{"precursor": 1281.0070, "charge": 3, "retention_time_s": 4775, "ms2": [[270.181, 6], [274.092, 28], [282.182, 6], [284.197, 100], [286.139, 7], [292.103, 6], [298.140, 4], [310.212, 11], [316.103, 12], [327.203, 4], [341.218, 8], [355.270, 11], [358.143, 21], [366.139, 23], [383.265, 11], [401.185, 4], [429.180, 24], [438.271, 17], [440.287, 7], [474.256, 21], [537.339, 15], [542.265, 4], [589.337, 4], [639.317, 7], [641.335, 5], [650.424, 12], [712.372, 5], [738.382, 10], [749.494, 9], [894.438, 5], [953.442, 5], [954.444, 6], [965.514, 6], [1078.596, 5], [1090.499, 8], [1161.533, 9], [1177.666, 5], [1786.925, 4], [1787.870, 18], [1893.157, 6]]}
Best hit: LAVVPEMAPVVQLLVYSMLPSETVIAHSMNFPTEK
Estimated confidence: low, 60%
Could also be: none found
Precursor neutral mass: 3839.999 Da
Marked peaks: 284.197 b3, 429.180 int. PEMA, 474.256 y4, 358.143 int. PEM, 1787.870 y16, 537.339 int. PVVQL, 650.424 int. PVVQLL, 383.265 b4, 355.270 a4, 1161.533 y10, 1090.499 y9, 341.218 int. VQL, 440.287 int. VVQL, 270.181 int. AVV, 954.444 y8 isotope, 953.442 y8, 894.438 y16++, 327.203 int. VVQ

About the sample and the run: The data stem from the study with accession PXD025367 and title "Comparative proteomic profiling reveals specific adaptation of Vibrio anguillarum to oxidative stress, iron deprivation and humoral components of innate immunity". Experimental condition: organism: Vibrio anguillarum. The sample was digested using trypsin. Acquisition details: instrument Q Exactive, fragmentation HCD.